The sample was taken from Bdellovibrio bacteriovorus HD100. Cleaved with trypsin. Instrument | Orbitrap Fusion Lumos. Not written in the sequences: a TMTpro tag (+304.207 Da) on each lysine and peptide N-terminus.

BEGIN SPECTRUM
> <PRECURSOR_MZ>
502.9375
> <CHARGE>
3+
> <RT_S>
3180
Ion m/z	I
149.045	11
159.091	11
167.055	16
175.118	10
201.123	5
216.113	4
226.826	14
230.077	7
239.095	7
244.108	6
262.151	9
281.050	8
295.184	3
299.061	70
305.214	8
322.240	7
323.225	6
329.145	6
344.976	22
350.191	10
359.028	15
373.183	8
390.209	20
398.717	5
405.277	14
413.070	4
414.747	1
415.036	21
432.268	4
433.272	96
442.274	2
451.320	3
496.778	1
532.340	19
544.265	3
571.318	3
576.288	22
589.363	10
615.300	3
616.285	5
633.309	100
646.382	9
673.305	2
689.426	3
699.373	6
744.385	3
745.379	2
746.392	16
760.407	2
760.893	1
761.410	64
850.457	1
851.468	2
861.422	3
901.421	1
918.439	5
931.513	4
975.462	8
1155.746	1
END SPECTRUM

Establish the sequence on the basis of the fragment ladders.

Neutral precursor mass: 1505.791 Da, from m/z 502.9375 at charge 3+.

y series read C-terminus first; origin at water plus a proton (19.018):
y1 175.118: +156.100 = R
y2 262.151: +87.033 = S
y3 390.209: +128.058 = Q
y4 576.288: +186.079 = W
y5 633.309: +57.021 = G
y6 746.392: +113.083 = L/I
y7 861.422: +115.030 = D
y8 918.439: +57.017 = G
y9 975.462: +57.023 = G
What remains between the final y ion and the whole peptide (MH+)? 531.34 = tentatively A + R, or L/I + N, or Q + V, after taking off the terminal +304.21, order unknown

b series read N-terminus first; origin at a proton (1.007):
b1 433.272: +432.265 = Q with the terminal +304.21
b2 532.340: +99.068 = V
b3 589.363: +57.023 = G
b4 646.382: +57.019 = G
b5 761.410: +115.028 = D
b7 931.513: +170.103 = tentatively A + V, or G + L/I, order unknown

The match is QVGGDIGWQSR (calculated mass 1505.791 Da). The masses do not tell L from I, so that choice is not read from the ladders.

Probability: 0.99
Ion assignments:
| m/z | ion |
|---|---|
| 159.091 | W immonium |
| 175.118 | y1 |
| 216.113 | int. GW-CO |
| 230.077 | int. GGD |
| 244.108 | int. GW |
| 262.151 | y2 |
| 305.214 | cleaved tag |
| 329.145 | int. VGGD |
| 373.183 | y3-NH3 |
| 390.209 | y3 |
| 405.277 | a1 |
| 433.272 | b1 |
| 532.340 | b2 |
| 576.288 | y4 |
| 589.363 | b3 |
| 615.300 | y5-H2O |
| 616.285 | y5-NH3 |
| 633.309 | y5 |
| 646.382 | b4 |
| 744.385 | b5-NH3 |
| 746.392 | y6 |
| 761.410 | b5 |
| 861.422 | y7 |
| 901.421 | y8-NH3 |
| 918.439 | y8 |
| 931.513 | b7 |
| 975.462 | y9 |